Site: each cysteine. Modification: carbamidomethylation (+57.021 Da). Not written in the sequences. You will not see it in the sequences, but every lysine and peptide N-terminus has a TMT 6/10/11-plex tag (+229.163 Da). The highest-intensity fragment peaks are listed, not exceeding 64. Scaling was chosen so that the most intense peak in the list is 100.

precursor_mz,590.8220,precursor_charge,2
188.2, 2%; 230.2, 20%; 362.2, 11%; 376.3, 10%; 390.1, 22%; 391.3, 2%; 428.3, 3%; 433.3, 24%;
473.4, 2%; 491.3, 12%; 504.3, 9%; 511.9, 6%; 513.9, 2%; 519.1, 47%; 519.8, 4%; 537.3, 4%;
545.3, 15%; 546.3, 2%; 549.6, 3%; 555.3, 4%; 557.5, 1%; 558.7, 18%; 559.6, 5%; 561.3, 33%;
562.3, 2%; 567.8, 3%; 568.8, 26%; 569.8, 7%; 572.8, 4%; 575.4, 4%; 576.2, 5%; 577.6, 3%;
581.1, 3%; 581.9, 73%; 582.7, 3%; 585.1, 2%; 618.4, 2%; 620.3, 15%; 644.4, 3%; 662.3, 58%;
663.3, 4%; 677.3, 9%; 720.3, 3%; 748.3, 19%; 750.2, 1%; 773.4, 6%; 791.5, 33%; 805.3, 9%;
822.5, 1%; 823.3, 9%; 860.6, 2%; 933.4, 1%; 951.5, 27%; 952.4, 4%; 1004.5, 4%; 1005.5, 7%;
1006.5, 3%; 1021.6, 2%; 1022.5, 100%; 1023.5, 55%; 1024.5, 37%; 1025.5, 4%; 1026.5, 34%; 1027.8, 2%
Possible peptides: {"CETGAGK": "99%"}
Elemental formula: C43[13C]8H87N11[15N]2O16S; Monoisotopic mass: 1179.6324 Da; Precursor error: -2.5 ppm; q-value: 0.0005; Precursor neutral mass: 1179.629 Da; Cleavage: one end was not made by the enzyme; Order taken from the database: none
Marked peaks:
376.3 → y1
433.3 → y2
504.3 → y3
561.3 → y4
662.3 → y5
791.5 → y6
390.1 → b1
519.1 → b2
620.3 → b3
677.3 → b4
748.3 → b5
805.3 → b6
644.4 → y5-H2O
773.4 → y6-H2O
362.2 → a1
491.3 → a2
720.3 → a5
581.9 → precursor-H2O^2+
562.3 → y4 iso1
663.3 → y5 iso1

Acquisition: The sample comes from Rattus norvegicus. Conditions of this sample: strain: Han Wistar (RjHan:WI); time: 12 weeks on diet; diet: CDAA and CSAA animals mixed in one TMT plex. Proteins were proteolysed with trypsin. Recorded with CID fragmentation (instrument: Orbitrap Fusion Lumos). Fragment masses are of low resolution, good to about 0.5 m/z.